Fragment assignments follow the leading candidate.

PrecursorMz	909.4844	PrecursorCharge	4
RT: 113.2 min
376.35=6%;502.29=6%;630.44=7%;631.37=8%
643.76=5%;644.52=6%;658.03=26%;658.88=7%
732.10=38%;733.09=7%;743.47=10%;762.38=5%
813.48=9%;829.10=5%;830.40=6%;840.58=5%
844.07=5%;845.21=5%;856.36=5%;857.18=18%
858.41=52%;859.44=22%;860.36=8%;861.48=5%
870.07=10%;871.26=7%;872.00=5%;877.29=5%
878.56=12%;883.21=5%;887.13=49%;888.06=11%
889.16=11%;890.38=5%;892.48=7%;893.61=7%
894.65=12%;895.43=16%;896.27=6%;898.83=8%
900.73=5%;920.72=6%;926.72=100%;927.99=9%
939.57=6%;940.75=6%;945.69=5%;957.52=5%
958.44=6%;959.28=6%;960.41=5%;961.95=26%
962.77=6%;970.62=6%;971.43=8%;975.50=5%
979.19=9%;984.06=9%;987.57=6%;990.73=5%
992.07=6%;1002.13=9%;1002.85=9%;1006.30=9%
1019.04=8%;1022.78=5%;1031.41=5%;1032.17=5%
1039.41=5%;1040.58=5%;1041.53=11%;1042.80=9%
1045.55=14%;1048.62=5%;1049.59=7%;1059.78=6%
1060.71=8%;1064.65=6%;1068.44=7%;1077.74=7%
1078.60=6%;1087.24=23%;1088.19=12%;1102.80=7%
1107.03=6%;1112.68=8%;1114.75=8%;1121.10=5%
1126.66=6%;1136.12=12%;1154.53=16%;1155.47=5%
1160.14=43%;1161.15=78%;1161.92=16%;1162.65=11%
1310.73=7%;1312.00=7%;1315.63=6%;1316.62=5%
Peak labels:
502.29: y3
631.37: y4
732.10: y9 2+
961.95: y13 2+
1112.68: y15 2+
1161.15: y16 2+
926.72: y18 3+
1002.85: y20 3+
630.44: b4
743.47: b5
858.41: b6
957.52: b7
658.03: b8 2+
857.18: b11 2+
979.19: b13 2+
1087.24: b15 2+
1045.55: b21 3+
1154.53: b23 3+
895.43: y12-H2O 2+
939.57: b7-H2O
859.44: b6 13C
Sequences that fit:
* [TMT6plex]-SSILLDVK[TMT6plex]PWDDETDMTK[TMT6plex]LEEC[Nethylmaleimide]VR - high
Mods: a TMT 6/10/11-plex tag on the N-terminus, a TMT 6/10/11-plex tag on K8, a TMT 6/10/11-plex tag on K18 and N-ethylmaleimide on C22; Precursor error: +5.7 ppm; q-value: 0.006; Observed mass: 3633.908 Da; Residues whose order the peaks leave open: S1-L4, W10-D11, D12-E13, T14-D15, M16-E20, C22-V23

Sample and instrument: Source organism: Mus musculus. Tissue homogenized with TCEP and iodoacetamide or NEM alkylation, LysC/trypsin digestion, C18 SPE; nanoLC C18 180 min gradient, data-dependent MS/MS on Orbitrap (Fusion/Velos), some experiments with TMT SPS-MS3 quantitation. Peptides were produced with trypsin as the protease. Acquired on LTQ Orbitrap Velos with CID. MS2 resolution: low (0.5 m/z tolerance).